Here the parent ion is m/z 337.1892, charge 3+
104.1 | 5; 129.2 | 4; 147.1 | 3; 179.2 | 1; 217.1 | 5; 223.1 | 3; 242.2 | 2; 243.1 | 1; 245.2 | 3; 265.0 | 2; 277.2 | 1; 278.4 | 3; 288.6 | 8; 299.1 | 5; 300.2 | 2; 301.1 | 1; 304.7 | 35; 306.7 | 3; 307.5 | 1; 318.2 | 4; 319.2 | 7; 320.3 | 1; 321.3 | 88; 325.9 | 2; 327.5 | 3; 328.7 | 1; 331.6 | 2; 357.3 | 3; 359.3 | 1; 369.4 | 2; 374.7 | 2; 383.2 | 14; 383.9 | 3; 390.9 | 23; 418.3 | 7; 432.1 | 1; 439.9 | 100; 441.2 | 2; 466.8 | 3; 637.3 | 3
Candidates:
- MLKLS(+79.97)PIK (confidence 0.98)
Modifications: phosphorylation on S5
Calculated monoisotopic mass: 1008.5443 Da
Precursor error: +1.5 ppm
Intensity explained: 56%
Bonds covered: 5 of 7
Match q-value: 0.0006
What each peak is:
439.9 y7++
304.7 precursor-H3PO4+++
390.9 y7-H3PO4++
383.2 y6++ or b7-H3PO4++
319.2 y5++
217.1 a2
129.2 y1-H2O
637.3 y5
278.4 b5-H3PO4++
357.3 y3
147.1 y1
245.2 b2

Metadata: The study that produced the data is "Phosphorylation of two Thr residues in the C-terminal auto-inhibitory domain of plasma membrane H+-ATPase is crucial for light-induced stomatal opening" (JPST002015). Sample: Arabidopsis thaliana. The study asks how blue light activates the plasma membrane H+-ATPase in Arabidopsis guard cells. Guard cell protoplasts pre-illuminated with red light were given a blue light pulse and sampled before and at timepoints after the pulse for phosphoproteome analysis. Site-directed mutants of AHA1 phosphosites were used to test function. Recorded for this sample: material: guard cell protoplasts; extract: phosphopeptides (HAMMOC enrichment). The protease used was trypsin. Instrument | LTQ Orbitrap. Low-resolution MS/MS; allow 0.5 m/z on fragment masses.